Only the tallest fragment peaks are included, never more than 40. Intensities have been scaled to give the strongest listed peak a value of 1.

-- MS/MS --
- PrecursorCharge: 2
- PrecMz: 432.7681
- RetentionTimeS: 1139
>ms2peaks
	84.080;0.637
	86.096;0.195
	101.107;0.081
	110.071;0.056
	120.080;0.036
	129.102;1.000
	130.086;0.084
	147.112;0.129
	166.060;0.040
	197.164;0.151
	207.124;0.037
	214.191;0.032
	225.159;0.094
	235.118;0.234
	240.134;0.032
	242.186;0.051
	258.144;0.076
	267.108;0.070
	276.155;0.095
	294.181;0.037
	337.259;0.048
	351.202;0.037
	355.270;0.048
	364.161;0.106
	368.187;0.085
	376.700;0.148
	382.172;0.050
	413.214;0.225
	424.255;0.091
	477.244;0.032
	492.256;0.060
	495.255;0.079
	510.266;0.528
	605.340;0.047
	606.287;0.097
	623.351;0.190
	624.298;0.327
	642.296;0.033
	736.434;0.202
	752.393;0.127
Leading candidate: KLLPHEK
Estimated confidence: very high, 99%
Modified residues: none
Precursor error: -1.4 ppm
Matched intensity: 78%
Bonds covered: 6 of 6
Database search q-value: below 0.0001
Stretches of unproven order: none
What each peak is:
ion	m/z
imm(K-17)	84.080
imm(L/I)	86.096
a1	101.107
imm(H)	110.071
y1-18	129.102
y1-17	130.086
y1	147.112
int PH-28	207.124
a2	214.191
b2-17	225.159
int PH	235.118
b2	242.186
y2-18	258.144
int HE	267.108
y2	276.155
b3-18	337.259
b6-17^2	351.202
b3	355.270
int PHE	364.161
y3	413.214
parent-17^2	424.255
int LPHE	477.244
y4-18	492.256
y4	510.266
y5-18	605.340
y5	623.351
y6	736.434

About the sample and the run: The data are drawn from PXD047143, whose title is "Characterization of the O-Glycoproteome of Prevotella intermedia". The sample comes from Prevotella intermedia ATCC 25611 = DSM 20706. The sample: strain: ATCC 25611. Proteolytic enzyme: trypsin. Instrument used: Orbitrap Fusion Lumos.